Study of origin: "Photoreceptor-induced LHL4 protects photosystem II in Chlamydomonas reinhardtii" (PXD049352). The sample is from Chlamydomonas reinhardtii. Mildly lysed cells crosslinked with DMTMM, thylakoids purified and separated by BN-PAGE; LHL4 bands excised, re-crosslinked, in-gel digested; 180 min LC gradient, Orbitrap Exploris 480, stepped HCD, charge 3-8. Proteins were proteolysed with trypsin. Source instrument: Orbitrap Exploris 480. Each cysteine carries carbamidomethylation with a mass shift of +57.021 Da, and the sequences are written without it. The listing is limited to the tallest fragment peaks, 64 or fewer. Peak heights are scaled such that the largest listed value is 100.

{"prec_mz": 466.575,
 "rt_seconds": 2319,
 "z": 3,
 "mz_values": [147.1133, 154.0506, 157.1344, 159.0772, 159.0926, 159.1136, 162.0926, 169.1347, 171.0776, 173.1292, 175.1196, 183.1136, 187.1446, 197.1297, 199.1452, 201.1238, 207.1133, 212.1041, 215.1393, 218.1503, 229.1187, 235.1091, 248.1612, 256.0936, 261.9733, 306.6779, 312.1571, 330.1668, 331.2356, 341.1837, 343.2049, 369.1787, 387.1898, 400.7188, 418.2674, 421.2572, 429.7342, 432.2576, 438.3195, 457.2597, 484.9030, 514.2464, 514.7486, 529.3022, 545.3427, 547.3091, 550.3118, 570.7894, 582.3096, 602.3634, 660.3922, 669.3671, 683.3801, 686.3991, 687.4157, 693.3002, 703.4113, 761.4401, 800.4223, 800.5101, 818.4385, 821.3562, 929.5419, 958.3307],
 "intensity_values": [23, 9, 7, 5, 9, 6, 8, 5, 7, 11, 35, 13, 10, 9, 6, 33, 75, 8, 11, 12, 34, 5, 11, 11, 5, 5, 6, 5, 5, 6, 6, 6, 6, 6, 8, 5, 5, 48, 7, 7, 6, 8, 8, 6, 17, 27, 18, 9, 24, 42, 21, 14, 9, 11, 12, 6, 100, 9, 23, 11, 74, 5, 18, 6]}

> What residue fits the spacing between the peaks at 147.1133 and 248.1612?
A difference of 101.0479 is observed; it matches threonine (T), residue mass 101.0477.

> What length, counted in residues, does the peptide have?
Length: 12 residues.

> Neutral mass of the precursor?
The m/z less the proton mass (1.00728), all multiplied by 3, is 1396.703 Da.

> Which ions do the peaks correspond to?
y1 +K 147.1133; y2 +T 248.1612; y6 687.4157; y8 +EL 929.5419; y10++ +SM[+15.9949] 582.3096; b2 +SF 235.1091; y10-CH4SO++ 550.3118; b6-H2O 693.3002; a2 207.1133

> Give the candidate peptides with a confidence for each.
SFSM[+15.9949]ELSRPVTK
Match probability: 99%
Further peaks fit a co-eluting peptide: IDTGLGTVR (2+), giving y1 175.1196; b2 229.1187; b3 330.1668; b4 387.1898; y4 432.2576; y5 545.3427; y6 602.3634; y7 703.4113; y8 818.4385